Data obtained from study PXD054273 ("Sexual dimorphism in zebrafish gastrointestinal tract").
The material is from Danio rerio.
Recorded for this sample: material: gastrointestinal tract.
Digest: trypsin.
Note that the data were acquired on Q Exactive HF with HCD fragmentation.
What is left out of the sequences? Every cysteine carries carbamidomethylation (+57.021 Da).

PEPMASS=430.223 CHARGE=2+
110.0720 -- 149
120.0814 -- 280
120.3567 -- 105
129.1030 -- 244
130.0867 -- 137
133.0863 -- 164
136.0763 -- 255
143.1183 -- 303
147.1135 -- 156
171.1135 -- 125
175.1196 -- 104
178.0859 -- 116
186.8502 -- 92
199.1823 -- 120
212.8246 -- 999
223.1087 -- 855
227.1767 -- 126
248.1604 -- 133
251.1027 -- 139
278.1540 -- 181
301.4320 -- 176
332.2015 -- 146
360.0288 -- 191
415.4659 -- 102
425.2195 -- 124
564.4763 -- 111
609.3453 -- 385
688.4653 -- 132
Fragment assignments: 147.1135 [y(1) +K], 278.1540 [y(2) +M], 425.2195 [y(3) +F], 609.3453 [y(5) +LA], 251.1027 [b(2) +SY], 129.1030 [y(1)-H2O], 130.0867 [y(1)-NH3], 223.1087 [a(2)], 120.0814 [F immonium], 136.0763 [Y immonium]
Top hit: SYLAFMK
Assignment confidence: high
Other contenders: none in contention
Formula: C41H62N8O10S
Intensity explained: 45%
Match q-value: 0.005
Protein's organism: Danio rerio
Order not shown by the fragments: S1-Y2, L3-A4